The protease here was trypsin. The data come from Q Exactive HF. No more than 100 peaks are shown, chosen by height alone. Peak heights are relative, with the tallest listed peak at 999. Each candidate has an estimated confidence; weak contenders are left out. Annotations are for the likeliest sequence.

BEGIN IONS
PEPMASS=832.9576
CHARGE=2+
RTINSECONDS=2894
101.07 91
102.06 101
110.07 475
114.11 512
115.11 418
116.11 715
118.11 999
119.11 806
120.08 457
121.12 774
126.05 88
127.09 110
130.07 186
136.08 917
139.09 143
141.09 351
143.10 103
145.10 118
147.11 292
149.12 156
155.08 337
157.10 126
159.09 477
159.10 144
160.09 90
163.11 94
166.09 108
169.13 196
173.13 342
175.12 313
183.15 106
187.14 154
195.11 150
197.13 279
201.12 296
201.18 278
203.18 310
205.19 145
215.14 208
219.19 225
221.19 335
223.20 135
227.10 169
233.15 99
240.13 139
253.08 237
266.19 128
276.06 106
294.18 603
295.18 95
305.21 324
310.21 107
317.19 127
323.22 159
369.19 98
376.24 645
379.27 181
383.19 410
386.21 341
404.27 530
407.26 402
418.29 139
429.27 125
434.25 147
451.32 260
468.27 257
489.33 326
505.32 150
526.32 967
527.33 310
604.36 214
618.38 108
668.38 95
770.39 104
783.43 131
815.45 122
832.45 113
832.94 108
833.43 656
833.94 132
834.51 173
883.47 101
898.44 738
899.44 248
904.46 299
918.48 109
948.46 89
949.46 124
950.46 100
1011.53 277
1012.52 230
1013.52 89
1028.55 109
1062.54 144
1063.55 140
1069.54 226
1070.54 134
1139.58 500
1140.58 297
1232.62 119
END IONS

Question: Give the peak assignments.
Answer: 233.15 is y2 +LT | 429.27 is y4 +PV | 526.32 is y5 +P | 404.27 is b1 +[iTRAQ8plex]-V | 505.32 is b2 +T | 668.38 is b3 +Y | 783.43 is b4 +D | 898.44 is b5 +D | 1011.53 is b6 +I | 1139.58 is b7 +Q | 102.06 is y1-H2O | 215.14 is y2-H2O | 294.18 is internal PPV | 310.21 is internal PVL | 407.26 is internal PPVL | 101.07 is imm Q | 136.08 is imm Y | 114.11 is tag reporter | 115.11 is tag reporter | 116.11 is tag reporter | 118.11 is tag reporter | 119.11 is tag reporter | 121.12 is tag reporter | 295.18 is internal PPV iso1 | 527.33 is y5 iso1 | 899.44 is b5 iso1 | 1140.58 is b7 iso1

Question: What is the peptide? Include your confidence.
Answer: [iTRAQ8plex]-VTYDDIQPPVLT - confident, 99%

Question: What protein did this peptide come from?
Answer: Putative xanthine dehydrogenase-like (C7M84_017828, A0A3R7LTW6), residues 1471 to 1482.

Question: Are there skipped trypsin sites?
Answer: None were missed.

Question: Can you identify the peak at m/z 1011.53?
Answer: It is b6 at m/z 1011.53: the first 6 residues (VTYDDI), charge 1+.